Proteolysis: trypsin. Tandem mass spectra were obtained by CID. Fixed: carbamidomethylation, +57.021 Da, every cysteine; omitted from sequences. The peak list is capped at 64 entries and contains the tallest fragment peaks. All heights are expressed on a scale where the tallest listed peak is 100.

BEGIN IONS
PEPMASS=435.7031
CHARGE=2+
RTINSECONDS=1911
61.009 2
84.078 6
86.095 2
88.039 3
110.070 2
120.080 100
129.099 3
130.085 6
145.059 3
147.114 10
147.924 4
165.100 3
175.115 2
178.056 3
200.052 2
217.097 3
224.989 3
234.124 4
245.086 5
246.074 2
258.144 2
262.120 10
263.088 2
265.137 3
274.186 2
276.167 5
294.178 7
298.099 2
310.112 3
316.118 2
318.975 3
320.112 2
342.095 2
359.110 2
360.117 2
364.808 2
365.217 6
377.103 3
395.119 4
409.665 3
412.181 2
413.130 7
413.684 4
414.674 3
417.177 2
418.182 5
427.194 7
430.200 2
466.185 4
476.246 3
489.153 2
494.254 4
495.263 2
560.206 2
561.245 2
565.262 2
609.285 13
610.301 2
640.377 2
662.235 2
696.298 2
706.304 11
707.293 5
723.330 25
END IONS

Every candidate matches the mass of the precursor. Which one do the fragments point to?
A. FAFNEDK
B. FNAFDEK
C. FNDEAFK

Option: C; peptide: FNDEAFK.

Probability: 0.99
Peaks accounted for: imm(F) 120.08; y6 723.33; y5 609.29; y6-NH3 706.30; y1 147.11; b2 262.12; precursor-NH3^2 427.19; y2 294.18; y3 365.22; y1-NH3 130.09; y2-H2O 276.17; a2 234.12; y4 494.25; y4-H2O 476.25; imm(D) 88.04; b5-NH3 560.21; b3-NH3 360.12; b4-NH3 489.15